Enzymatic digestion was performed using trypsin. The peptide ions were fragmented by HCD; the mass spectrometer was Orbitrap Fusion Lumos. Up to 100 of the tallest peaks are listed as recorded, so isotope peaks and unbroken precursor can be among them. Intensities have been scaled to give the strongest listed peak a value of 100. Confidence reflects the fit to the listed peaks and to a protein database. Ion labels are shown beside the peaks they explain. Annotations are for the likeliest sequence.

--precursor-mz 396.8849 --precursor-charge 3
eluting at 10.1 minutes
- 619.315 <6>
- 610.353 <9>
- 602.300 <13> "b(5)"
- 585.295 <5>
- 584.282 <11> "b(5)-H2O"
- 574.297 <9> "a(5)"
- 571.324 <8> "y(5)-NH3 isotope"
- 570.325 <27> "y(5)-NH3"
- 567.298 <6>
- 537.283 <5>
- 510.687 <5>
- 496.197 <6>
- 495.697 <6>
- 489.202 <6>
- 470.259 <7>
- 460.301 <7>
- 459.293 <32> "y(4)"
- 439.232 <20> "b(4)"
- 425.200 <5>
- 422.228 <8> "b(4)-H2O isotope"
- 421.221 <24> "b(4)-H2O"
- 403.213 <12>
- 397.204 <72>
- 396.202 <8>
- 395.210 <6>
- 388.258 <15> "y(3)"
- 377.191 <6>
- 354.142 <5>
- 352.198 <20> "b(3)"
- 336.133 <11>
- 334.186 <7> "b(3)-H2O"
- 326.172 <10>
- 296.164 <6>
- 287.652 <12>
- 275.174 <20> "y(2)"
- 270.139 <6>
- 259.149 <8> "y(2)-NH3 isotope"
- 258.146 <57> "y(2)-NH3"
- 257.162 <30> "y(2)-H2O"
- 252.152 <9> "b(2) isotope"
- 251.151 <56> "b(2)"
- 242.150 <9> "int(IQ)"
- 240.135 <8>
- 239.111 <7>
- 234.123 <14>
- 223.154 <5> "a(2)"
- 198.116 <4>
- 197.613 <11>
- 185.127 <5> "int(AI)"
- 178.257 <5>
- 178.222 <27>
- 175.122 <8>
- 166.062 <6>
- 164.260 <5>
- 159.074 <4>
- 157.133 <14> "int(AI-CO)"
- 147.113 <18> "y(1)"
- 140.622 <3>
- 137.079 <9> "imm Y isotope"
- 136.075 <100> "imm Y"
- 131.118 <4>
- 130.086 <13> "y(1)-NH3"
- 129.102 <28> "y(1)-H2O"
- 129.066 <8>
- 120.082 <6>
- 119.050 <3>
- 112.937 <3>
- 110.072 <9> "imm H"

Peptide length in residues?
Number of residues: 10.

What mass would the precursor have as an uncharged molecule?
1187.633 Da, the result of (m/z minus 1.00728) times 3.

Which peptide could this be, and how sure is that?
LHTSYQAIQK [99%]

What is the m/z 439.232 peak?
m/z 439.232 is identified as b(4), representing the first 4 residues (LHTS), charge 1+.